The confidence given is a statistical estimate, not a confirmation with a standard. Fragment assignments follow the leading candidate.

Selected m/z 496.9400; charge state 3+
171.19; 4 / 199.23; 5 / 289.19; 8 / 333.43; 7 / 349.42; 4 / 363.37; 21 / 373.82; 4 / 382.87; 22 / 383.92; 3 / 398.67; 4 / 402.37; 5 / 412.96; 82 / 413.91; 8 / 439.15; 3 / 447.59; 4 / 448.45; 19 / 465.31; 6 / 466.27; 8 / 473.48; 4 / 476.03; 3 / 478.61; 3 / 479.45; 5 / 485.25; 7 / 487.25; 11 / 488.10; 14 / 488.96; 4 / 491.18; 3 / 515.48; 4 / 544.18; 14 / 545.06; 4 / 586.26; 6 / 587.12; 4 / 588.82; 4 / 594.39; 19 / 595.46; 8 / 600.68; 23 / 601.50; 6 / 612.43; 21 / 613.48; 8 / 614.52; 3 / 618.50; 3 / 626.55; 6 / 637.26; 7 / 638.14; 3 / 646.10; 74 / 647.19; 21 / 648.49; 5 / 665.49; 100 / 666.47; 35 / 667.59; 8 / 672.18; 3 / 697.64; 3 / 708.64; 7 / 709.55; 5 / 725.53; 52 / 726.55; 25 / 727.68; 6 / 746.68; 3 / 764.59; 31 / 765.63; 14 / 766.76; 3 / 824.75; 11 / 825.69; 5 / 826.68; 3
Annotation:
- y_5, 665.49
- b_8++, 412.96
- y_11++, 646.10
- b_7, 725.53
- y_5 isotope, 666.47
- y_6, 764.59
- b_7 isotope, 726.55
- y_6++, 382.87
- b_6, 612.43
- b_7++, 363.37
- b_9++, 448.45
- y_4, 594.39
- y_6 isotope, 765.63
- b_8, 824.75
- b_6 isotope, 613.48
- y_3, 465.31
- b_2, 199.23
- b_8 isotope, 825.69
Leading candidate: VVDLANIVAEQW[+3.9949]K (0.85)
Modified residues: oxidation to kynurenine on W12
Chemical formula: C67H109N17O21
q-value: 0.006
Observed mass: 1487.798 Da

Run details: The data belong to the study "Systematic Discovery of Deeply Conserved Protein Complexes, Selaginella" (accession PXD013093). Species of origin: Selaginella moellendorffii. Conditions of this sample: run type: fraction series; material: green tissue; extract: native protein extract, size exclusion chromatography; fraction: SEC fraction 20. The peptides result from digestion with trypsin. The instrument used was Orbitrap Fusion Lumos. The fragment scans are low resolution (about ±0.5 m/z).